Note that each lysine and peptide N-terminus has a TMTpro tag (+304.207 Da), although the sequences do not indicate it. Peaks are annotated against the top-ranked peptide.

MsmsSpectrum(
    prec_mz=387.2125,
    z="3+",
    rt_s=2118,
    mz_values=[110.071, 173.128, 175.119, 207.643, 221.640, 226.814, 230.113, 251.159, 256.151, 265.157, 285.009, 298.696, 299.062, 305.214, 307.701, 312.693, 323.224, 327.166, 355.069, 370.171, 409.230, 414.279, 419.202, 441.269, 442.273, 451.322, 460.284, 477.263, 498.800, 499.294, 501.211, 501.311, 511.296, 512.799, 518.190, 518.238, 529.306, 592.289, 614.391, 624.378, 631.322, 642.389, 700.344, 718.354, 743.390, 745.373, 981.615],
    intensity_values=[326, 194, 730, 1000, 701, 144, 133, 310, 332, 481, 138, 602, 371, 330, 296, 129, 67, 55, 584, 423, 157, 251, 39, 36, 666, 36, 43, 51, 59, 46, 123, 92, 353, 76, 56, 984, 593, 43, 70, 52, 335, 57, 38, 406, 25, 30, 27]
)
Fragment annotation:
ion	m/z
y1 +R	175.119
y4 +MPD	518.238
y5 +I	631.322
y6 +S	718.354
b1 +H	442.273
b1^2	221.640
b2 +S	529.306
b2^2	265.157
b3 +I	642.389
y3-NH3	370.171
y4-NH3	501.211
y6-H2O	700.344
b2-H2O	511.296
b2-H2O^2	256.151
b3-H2O	624.378
b3-H2O^2	312.693
a1	414.279
a2	501.311
a3	614.391
immonium H	110.071
intact tag	305.214
Peptide call: HSIMPDR
Conf.: fairly confident
Theoretical neutral mass: 1158.6140 Da
Observed mass: 1158.616 Da
Residues whose order the peaks leave open: M4-D6

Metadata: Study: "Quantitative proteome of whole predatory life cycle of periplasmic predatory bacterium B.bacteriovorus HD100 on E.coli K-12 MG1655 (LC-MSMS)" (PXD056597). Species: Bdellovibrio bacteriovorus HD100. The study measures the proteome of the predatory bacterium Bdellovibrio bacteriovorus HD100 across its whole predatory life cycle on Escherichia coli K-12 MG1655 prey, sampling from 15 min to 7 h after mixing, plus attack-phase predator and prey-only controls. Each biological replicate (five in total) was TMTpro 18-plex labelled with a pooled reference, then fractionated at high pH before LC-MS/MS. Sample conditions: strain: HD100 and K-12 MG1655; material: cell pellet; genotype: wild type; medium: Ca/HEPES buffer. The digestion used trypsin. Mass spectrometer used: Orbitrap Fusion Lumos.